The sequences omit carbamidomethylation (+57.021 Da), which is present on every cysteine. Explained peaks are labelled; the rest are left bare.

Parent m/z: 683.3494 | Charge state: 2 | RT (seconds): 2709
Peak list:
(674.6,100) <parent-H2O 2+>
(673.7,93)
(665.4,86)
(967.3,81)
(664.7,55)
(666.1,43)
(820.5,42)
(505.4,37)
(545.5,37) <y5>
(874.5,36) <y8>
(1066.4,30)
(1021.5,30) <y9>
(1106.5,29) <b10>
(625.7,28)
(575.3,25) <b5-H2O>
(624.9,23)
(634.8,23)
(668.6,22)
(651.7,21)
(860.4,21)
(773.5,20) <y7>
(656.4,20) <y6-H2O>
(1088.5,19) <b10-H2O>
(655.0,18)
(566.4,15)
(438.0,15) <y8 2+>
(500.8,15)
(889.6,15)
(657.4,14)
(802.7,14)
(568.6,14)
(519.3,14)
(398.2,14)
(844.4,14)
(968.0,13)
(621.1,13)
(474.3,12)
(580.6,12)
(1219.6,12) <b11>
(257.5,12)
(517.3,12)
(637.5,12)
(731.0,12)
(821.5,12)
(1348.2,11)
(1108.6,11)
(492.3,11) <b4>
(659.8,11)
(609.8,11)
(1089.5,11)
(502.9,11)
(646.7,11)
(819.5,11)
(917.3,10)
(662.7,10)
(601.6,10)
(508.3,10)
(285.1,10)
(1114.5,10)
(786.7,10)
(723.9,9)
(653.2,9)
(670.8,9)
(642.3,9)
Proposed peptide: DTQFTVEDGLLK - near certain, 99%
Modifications: none
Calculated mass: 1364.6824 Da
Precursor error: +1.4 ppm
Explained intensity: 25%
Residues whose order the peaks leave open: D1-Q3, V6-E7, D8-L10

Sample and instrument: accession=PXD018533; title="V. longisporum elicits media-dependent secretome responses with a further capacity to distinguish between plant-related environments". Sample origin: Verticillium longisporum. Recorded for this sample: strain: Vl43; material: culture supernatant (exoproteome); medium: simulated xylem medium; time: 4 days in test medium after 4 days pre-culture. Proteolysis: trypsin. The spectra come from LTQ Orbitrap Velos, and fragmentation was by CID. Fragment m/z values are accurate only to about 0.5.